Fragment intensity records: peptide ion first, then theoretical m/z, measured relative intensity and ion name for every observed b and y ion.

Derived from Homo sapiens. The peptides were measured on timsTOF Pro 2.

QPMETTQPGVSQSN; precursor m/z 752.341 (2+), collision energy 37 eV
348.15 12 y3
486.20 65 b4
591.27 100 y6
688.30 100 b6
688.33 65 y7
816.36 46 b7
816.38 95 y8
913.41 58 b8
1069.50 38 b10

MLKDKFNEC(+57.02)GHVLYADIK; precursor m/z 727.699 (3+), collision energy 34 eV
245.13 44 b2
260.20 60 y2
446.26 42 y4
479.77 96 y8^2
488.25 20 b4
588.30 62 y10^2
609.32 20 y5
680.81 73 b11^2
722.41 100 y6
730.34 67 b12^2
763.42 7 b6
783.37 47 y13^2
786.89 52 b13^2
821.48 18 y7
847.42 49 y14^2
868.42 81 b14^2
877.46 43 b7
904.94 87 y15^2
958.54 32 y8
961.45 50 b16^2
968.98 85 y16^2
1006.50 56 b8
1017.99 57 b17^2
1025.52 54 y17^2
1166.53 7 b9
1175.59 42 y10
1360.61 43 b11

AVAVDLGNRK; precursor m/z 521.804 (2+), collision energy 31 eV
242.15 30 b3
341.22 34 b4
417.26 58 y3
456.25 44 b5
474.28 77 y4
569.33 18 b6
587.36 100 y5
702.39 68 y6
740.39 6 b8
801.46 14 y7
872.49 81 y8
896.49 35 b9

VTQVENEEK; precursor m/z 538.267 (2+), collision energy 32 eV
329.18 100 b3
519.24 54 y4
648.28 62 y5
671.34 84 b6
747.35 39 y6
875.41 76 y7
976.46 49 y8

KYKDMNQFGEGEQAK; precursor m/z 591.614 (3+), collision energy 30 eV
292.17 84 b2
433.21 78 y8^2
454.72 100 b7^2
532.27 50 y5
535.29 44 b4
556.76 53 b9^2
621.28 74 b10^2
661.32 36 y6
718.34 100 y7
778.35 85 b13^2
780.37 43 b6
822.87 91 y14^2
865.41 34 y8
908.43 22 b7

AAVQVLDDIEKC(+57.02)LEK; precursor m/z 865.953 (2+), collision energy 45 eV
242.15 48 b3
370.21 100 b4
389.24 66 y3
469.28 100 b5
549.27 36 y4
582.36 36 b6
677.37 34 y5
697.39 29 b7
806.41 49 y6
812.41 41 b8
919.49 21 y7
925.50 33 b9
1034.52 24 y8
1054.54 36 b10
1149.55 55 y9
1262.63 35 y10
1342.67 35 b12
1361.70 24 y11
1489.76 49 y12
1584.79 20 b14